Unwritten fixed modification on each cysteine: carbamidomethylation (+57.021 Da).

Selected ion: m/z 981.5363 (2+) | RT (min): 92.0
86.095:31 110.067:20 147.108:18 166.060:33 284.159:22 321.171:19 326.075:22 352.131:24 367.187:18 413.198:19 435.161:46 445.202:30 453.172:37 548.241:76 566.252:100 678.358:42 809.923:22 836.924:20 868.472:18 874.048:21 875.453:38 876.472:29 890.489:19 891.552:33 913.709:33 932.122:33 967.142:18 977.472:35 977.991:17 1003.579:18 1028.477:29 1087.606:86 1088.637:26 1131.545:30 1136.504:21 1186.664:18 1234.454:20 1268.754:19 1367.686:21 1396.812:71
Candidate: (fo)-HADTLPIVPGFDVAGVVVK
Reliability: 40%
Other contenders: something unlisted [60%]
Observed mass: 1961.058 Da
Labelled peaks: 1087.606 [y11] | 1186.664 [y12] | 1396.812 [y14] | 166.060 [b1] | 453.172 [b4] | 566.252 [b5] | 875.453 [b8] | 890.489 [y18-NH3^2] | 435.161 [b4-H2O] | 548.241 [b5-H2O] | 86.095 [immonium L/I]

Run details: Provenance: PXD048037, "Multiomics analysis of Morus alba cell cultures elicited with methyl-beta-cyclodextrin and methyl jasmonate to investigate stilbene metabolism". Source species: Morus alba. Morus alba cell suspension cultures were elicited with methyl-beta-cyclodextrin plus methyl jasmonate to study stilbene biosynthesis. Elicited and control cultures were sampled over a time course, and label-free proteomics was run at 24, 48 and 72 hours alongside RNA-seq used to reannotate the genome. Sample conditions: material: suspension culture cells; extract: total protein, phenol extraction, tryptic digest. Digestion: trypsin. These are CID spectra acquired on 6550 iFunnel Q-TOF LC/MS.